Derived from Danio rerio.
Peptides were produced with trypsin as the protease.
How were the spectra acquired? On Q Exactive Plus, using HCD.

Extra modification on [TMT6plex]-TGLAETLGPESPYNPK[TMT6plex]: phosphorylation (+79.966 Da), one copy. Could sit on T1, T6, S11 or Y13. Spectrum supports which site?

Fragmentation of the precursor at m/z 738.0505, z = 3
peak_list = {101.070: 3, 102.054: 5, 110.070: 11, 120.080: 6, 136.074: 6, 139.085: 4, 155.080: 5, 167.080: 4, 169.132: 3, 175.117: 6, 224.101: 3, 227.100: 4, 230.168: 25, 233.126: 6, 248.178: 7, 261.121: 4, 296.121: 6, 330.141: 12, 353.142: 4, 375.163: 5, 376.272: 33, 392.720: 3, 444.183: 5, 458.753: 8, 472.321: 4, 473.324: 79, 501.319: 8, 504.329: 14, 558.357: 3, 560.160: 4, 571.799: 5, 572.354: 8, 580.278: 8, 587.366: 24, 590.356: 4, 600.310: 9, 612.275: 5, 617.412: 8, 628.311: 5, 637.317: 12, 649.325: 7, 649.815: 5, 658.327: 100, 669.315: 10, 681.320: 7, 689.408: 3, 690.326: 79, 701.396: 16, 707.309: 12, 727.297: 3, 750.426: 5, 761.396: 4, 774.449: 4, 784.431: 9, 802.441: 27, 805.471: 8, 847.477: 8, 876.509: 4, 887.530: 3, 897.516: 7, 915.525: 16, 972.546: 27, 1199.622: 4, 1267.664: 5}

[TMT6plex]-TGLAETLGPES[Phospho]PYNPK[TMT6plex], with S11 as the site. A modification at S11 accounts for y4 at 750.426 and y5 at 847.477, whereas one at Y13 does not. The evidence from b6 at 802.441, b7 at 915.525 and b8 at 972.546 fits S11 and not T6. Putting the modification on S11 matches b5 at 701.396, b6 at 802.441 and b8 at 972.546; putting it on T1 does not.

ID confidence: firm
Peaks accounted for: immonium E at 102.054, immonium Y at 136.074, internal GP at 155.080, internal PE at 227.100, whole tag at 230.168, internal PY-CO at 233.126, internal PY at 261.121, internal PYN at 375.163, y1 at 376.272, y6-H3PO4^2 at 458.753, y2 at 473.324, b3 at 501.319, y8-H3PO4^2 at 571.799, b4 at 572.354, y3 at 587.366, y9-H3PO4^2 at 600.310, y8-NH3^2 at 612.275, b5 at 701.396, y4 at 750.426, a6 at 774.449, b6-H2O at 784.431, b6 at 802.441, y5 at 847.477, a7 at 887.530, b7-H2O at 897.516, b7 at 915.525, b8 at 972.546, y9-H3PO4 at 1199.622, b11-H3PO4 at 1267.664